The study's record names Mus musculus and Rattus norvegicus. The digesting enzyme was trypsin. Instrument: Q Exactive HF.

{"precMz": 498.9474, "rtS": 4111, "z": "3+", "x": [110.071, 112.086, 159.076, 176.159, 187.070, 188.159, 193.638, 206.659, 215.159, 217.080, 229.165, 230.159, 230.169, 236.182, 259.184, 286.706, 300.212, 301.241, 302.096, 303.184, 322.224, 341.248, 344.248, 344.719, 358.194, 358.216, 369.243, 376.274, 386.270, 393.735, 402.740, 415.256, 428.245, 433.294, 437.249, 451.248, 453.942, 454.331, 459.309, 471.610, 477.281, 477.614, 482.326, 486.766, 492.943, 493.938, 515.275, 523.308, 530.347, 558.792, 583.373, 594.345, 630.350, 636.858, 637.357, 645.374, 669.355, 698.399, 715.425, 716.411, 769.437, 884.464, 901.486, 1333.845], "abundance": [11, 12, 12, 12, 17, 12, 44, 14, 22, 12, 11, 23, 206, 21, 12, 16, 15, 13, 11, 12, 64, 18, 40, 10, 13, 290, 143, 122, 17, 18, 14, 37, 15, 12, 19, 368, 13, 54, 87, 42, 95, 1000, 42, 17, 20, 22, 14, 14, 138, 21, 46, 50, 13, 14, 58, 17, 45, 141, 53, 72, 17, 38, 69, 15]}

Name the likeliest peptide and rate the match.
(tmt)-RLTDADAM(ox)K(tmt)
Probability correct: 0.99

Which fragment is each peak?
112.086 imm R-NH3
193.638 b1++
230.169 intact tag
302.096 DAD internal
358.216 b4++
376.274 y1+
386.270 b1+
393.735 b5++
451.248 b6++
459.309 y2-CH4SO+
477.614 precursor-CH4SO+++
482.326 b2-NH3+
486.766 b7++
492.943 precursor-H2O+++
523.308 y2+
530.347 y3-CH4SO+
583.373 b3-NH3+
594.345 y3+
645.374 y4-CH4SO+
698.399 b4-NH3+
715.425 b4+
716.411 y5-CH4SO+
769.437 b5-NH3+
884.464 b6-NH3+
901.486 b6+

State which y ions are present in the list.
y1, y2 and y3.

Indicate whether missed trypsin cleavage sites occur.
The count is 1, after R1.

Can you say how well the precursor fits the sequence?
The computed m/z is 498.9499; the error is therefore -4.9 ppm.